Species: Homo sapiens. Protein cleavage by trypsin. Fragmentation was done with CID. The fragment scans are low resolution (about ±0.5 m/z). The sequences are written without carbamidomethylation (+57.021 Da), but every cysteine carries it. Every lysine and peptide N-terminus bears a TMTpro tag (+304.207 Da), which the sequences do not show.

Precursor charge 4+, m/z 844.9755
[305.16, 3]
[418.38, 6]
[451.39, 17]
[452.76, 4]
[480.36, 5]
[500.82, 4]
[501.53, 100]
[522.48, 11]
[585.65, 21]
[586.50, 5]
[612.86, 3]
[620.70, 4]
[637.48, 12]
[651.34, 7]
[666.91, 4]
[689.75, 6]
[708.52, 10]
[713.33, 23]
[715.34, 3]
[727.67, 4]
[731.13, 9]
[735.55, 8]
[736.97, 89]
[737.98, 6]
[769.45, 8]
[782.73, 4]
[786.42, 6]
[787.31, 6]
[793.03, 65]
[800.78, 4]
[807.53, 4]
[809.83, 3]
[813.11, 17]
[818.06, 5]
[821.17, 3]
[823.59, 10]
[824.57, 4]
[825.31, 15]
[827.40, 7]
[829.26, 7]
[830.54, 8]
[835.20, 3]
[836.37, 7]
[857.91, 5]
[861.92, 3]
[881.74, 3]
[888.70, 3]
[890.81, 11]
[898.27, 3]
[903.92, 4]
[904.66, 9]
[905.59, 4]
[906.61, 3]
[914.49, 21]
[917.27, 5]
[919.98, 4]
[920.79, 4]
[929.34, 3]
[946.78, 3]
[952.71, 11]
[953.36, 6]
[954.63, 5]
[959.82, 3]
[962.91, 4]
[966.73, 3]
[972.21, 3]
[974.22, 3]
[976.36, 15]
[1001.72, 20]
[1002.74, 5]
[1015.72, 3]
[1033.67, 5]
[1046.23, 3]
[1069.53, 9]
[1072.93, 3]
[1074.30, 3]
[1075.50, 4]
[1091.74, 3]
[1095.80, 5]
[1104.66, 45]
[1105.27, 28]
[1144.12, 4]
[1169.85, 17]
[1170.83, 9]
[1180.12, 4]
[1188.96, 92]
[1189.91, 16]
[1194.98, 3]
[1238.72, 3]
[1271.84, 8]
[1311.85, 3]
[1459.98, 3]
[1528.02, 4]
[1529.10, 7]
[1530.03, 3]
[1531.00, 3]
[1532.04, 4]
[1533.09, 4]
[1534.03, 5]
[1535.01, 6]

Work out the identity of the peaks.
451.39 → y1
522.48 → y2
637.48 → y3
708.52 → y4
807.53 → y5
904.66 → y6
1001.72 → y7
501.53 → y7²⁺
1169.85 → y9
585.65 → y9²⁺
1311.85 → y11
1033.67 → b13²⁺
1069.53 → b14²⁺
713.33 → b14³⁺
1104.66 → b15²⁺
736.97 → b15³⁺
1188.96 → b17²⁺
793.03 → b17³⁺
825.31 → b18³⁺
890.81 → b20³⁺
914.49 → b21³⁺
952.71 → b22³⁺
976.36 → b12²⁺ or b23³⁺
905.59 → y6 13C
1002.74 → y7 13C
1170.83 → y9 13C

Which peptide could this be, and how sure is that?
#1 FIESAHTELAKDDAAPAPPVADAK, 0.99

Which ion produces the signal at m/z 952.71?
m/z 952.71: b22³⁺, the first 22 residues (FIESAHTELAKDDAAPAPPVAD), charge 3+.

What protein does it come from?
A-kinase anchor protein 1, mitochondrial (AKAP1, Q92667), residues 271 to 294.